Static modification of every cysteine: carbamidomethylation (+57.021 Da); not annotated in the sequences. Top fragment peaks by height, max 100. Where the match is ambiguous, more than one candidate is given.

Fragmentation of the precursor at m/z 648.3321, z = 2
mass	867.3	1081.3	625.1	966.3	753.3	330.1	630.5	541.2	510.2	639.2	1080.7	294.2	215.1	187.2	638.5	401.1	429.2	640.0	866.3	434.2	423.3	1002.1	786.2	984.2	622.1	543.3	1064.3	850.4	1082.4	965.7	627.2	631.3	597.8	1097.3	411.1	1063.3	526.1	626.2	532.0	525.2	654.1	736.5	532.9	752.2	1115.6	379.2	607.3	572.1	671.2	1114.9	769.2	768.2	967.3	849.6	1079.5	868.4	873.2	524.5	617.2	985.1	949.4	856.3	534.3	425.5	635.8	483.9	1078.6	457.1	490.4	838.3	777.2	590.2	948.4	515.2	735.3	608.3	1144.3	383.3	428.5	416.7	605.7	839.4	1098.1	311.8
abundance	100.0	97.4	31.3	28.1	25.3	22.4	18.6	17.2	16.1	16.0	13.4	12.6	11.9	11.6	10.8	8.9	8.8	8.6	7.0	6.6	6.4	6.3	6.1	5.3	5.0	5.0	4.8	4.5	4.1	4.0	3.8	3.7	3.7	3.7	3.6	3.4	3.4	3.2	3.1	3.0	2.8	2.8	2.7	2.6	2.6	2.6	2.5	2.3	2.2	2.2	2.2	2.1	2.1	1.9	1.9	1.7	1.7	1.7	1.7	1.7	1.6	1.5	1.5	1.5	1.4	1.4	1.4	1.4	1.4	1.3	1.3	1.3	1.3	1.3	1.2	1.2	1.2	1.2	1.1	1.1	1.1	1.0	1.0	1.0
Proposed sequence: TLDVNQDSELR(+6) 0.99
Chemical formula: C46[13C]6H88N16O22
Calculated mass: 1294.6460 Da
Precursor error: +2.8 ppm
Cleavages seen: 9 of 10
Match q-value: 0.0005
From protein: Protein S100-A13 (S100a13, P97352)
Position in protein: 62-72
Protein's organism: Mus musculus
Assignments: y2 at 294.2, y3 at 423.3, y4 at 510.2, y5 at 625.1, y6 at 753.3, y7 at 867.3, y7++ at 434.2, y8 at 966.3, y9 at 1081.3, y9++ at 541.2, y10++ at 597.8, b2 at 215.1, b3 at 330.1, b4 at 429.2, b5 at 543.3, b6 at 671.2, b7 at 786.2, b9 at 1002.1, y5-H2O at 607.3, y7-NH3 at 850.4, y9-H2O at 1063.3, b4-H2O at 411.1, b5-H2O at 525.2, b5-NH3 at 526.1, b6-NH3 at 654.1, b7-H2O at 768.2, b7-NH3 at 769.2, b9-H2O at 984.2, a2 at 187.2, a4 at 401.1, parent-H2O++ at 639.2, y5 13C at 626.2, y7 13C at 868.4, y8 13C at 967.3, b9-H2O 13C at 985.1, y9 13C at 1082.4

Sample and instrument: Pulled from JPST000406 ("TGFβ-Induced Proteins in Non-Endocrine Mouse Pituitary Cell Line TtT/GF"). The specimen is from Mus musculus. The sample: strain: TtT/GF; material: cultured cells; silac mix: vehicle (light) and SB431542 TGFβ receptor I inhibitor (heavy); fraction: fraction 1. The sample was digested using trypsin. Analysis was carried out on LTQ Orbitrap. Fragments were measured at unit resolution, so match them within 0.5 m/z.